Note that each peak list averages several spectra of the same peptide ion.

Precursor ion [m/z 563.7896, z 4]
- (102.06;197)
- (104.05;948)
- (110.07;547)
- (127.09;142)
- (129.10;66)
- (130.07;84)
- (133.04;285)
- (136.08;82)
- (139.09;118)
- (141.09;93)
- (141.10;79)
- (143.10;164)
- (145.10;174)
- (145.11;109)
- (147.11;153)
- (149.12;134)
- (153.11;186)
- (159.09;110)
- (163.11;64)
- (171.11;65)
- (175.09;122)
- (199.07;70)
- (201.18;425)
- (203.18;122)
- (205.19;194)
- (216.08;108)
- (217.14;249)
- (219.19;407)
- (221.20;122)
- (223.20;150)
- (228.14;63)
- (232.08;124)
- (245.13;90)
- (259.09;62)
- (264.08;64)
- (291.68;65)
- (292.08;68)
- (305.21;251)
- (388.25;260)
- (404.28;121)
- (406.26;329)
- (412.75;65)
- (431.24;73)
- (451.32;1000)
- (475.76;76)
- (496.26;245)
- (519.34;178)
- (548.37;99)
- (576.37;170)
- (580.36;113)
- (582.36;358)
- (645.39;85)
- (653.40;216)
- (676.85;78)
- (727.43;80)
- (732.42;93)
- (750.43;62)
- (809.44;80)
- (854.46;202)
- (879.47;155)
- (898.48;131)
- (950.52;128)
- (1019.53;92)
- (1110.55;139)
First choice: (itraq8)-TIGSSEAC(cam)MLGGMAMK(itraq8) (confidence 99%)
Elemental formula: C79[13C]14H162N24[15N]2O29S4
Share of listed intensity explained: 44%
Backbone bonds with an ion: 11 of 15
Stretches of unproven order: M9-L10, G11-M13
Explained peaks:
  102.06 immonium E
  104.05 immonium M
  133.04 immonium C(cam)
  228.14 LGG internal
  291.68 y2++
  305.21 whole tag
  406.26 b1
  451.32 y1
  519.34 b2
  548.37 a3
  576.37 b3
  582.36 y2
  645.39 b4-H2O
  653.40 y3
  732.42 b5-H2O
  750.43 b5
  879.47 b6
  898.48 y6
  950.52 b7
  1110.55 b8

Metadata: Species: Escherichia coli. Fragmentation used: HCD.